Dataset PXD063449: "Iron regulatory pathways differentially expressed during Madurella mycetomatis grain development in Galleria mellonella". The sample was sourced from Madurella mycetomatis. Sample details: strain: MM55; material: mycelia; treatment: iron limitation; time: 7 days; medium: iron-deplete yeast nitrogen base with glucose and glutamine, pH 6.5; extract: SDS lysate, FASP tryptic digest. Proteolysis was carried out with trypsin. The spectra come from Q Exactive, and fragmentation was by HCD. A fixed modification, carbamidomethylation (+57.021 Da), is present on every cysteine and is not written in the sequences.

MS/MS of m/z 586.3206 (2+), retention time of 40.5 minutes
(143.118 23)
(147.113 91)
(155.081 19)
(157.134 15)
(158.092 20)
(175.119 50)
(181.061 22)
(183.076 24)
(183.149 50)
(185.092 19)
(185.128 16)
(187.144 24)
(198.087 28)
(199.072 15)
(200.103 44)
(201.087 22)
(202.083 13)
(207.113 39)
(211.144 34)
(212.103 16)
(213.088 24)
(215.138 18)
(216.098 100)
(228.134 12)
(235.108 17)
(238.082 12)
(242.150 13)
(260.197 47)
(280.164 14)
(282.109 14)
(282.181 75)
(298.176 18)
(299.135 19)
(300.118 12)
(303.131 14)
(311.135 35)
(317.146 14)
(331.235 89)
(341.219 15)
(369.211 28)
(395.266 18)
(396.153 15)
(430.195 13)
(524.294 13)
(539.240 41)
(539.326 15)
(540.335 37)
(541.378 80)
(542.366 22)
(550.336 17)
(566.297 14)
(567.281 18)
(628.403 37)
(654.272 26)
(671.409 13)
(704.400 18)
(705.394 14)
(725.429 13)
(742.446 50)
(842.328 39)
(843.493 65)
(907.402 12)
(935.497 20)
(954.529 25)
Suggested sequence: (+42.01)-ASQTNSPIALK - 99%
Formula: C50H86N14O18
Monoisotopic mass: 1170.6245 Da
Mass error: +1.9 ppm
Matched intensity: 39%
Bonds covered: 7 of 10
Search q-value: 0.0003
Source protein: Dynein light chain Tctex-type (MMYC01_201494, A0A175WEC7)
Protein positions: 2-12
Measured neutral mass: 1170.627 Da
Fragment assignments: 147.113 (y1); 260.197 (y2); 331.235 (y3); 628.403 (y6); 742.446 (y7); 843.493 (y8); 201.087 (b2); 430.195 (b4); 954.529 (y9-NH3); 183.076 (b2-H2O); 311.135 (b3-H2O); 280.164 (internal-SPI-H2O); 282.181 (internal-PIA); 298.176 (internal-SPI); 299.135 (internal-NSP); 303.131 (internal-TNS); 317.146 (internal-SQT); 369.211 (internal-SPIA); 395.266 (internal-PIAL)